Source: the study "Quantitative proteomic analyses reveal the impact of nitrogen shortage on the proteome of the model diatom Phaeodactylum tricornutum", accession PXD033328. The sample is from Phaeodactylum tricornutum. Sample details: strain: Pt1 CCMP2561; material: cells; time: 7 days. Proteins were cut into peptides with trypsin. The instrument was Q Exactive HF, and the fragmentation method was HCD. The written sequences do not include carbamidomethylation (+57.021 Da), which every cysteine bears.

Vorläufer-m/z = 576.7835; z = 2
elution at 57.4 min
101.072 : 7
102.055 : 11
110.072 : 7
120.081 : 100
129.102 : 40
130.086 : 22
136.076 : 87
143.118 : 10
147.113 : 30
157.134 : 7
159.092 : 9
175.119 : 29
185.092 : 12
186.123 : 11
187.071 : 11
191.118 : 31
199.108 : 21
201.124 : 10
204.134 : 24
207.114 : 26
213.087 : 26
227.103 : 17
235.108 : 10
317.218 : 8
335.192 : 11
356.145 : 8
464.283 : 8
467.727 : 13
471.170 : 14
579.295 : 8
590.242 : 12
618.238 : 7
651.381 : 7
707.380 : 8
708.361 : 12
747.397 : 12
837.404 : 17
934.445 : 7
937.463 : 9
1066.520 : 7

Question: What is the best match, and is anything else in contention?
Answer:
#1 FAPEEDFLGK (confidence 0.99)

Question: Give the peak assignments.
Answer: 102.055 imm(E), 120.081 imm(F), 129.102 y1-H2O, 130.086 y1-NH3, 147.113 y1, 186.123 y2-H2O, 191.118 a2, 204.134 y2, 317.218 y3, 356.145 int(PEE), 464.283 y4, 467.727 y8++, 471.170 int(PEED), 618.238 int(PEEDF), 708.361 y6, 837.404 y7, 934.445 y8

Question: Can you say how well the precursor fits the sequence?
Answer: The error is +2.2 ppm relative to the theoretical m/z of 576.7822.